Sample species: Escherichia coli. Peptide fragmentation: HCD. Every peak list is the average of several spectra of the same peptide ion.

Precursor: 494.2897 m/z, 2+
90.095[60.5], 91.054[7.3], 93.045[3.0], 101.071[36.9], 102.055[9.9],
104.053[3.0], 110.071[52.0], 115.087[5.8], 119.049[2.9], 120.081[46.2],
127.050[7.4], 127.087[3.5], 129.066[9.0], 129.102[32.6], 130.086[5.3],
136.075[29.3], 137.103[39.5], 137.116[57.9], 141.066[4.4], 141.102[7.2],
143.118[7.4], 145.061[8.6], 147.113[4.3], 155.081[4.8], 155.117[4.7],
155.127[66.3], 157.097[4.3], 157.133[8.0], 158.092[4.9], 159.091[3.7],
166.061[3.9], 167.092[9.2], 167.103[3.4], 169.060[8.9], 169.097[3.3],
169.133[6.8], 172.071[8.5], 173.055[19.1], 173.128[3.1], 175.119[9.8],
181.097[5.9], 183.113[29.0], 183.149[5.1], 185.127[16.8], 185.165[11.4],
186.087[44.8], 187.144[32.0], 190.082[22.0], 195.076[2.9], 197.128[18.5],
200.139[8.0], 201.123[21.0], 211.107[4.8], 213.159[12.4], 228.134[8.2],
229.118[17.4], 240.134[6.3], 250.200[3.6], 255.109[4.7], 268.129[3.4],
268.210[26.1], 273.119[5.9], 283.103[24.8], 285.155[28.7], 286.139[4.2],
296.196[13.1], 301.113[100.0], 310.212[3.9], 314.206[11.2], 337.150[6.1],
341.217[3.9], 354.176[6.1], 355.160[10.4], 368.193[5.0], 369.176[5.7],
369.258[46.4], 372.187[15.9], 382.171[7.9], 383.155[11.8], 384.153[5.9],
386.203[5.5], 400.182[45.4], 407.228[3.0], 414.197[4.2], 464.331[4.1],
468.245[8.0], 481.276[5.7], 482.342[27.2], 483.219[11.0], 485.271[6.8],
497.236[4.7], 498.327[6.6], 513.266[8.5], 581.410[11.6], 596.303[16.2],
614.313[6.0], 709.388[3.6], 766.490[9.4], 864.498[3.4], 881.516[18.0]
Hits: {"IN[Deamidated]GQVITIK[Deamidated]": "75%", "INGQ[Deamidated]VITIK[Deamidated]": "10%"}
Localization is not certain.
Organism: Escherichia coli
Peak identities, taking the likeliest candidate:
- immonium Q, 101.071
- y1-H2O, 130.086
- a2, 201.123
- b2-H2O, 211.107
- b2, 229.118
- b3-H2O, 268.129
- b3, 286.139
- a4, 386.203
- b4, 414.197
- prec-H2O²⁺, 485.271
- b5, 513.266
- b7-H2O, 709.388